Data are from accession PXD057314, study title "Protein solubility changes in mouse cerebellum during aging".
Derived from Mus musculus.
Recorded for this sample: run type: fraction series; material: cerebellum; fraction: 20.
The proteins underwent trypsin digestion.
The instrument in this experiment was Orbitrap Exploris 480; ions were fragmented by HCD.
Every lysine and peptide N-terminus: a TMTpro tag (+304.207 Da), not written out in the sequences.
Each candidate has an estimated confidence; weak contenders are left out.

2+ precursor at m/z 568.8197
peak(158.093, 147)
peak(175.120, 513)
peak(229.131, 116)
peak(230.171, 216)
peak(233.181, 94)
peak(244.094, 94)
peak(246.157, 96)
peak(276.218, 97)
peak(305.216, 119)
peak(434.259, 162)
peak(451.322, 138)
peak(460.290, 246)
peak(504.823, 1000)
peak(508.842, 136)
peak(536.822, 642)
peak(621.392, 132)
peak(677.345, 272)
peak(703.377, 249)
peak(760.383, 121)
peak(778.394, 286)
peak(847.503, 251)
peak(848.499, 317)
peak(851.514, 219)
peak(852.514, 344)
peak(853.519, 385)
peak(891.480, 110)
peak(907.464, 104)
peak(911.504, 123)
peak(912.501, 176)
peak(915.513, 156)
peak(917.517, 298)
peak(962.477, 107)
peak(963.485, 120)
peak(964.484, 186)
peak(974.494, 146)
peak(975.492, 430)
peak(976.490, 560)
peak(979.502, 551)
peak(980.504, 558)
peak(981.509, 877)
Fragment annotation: 175.120 y1, 246.157 y2, 460.290 y4, 703.377 y6, 434.259 b1, 677.345 b3, 778.394 b4, 891.480 b5, 158.093 y1-NH3, 229.131 y2-NH3, 760.383 b4-H2O, 305.216 intact tag
Call: ENETIAR
Match confidence: almost certain
Alternatives: -
PTMs: only the fixed ones
Mass error: +8.0 ppm
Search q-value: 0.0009
Protein: DENN domain-containing protein 5A (Dennd5a, Q6PAL8)
Location: 465-471
Protein's organism: Mus musculus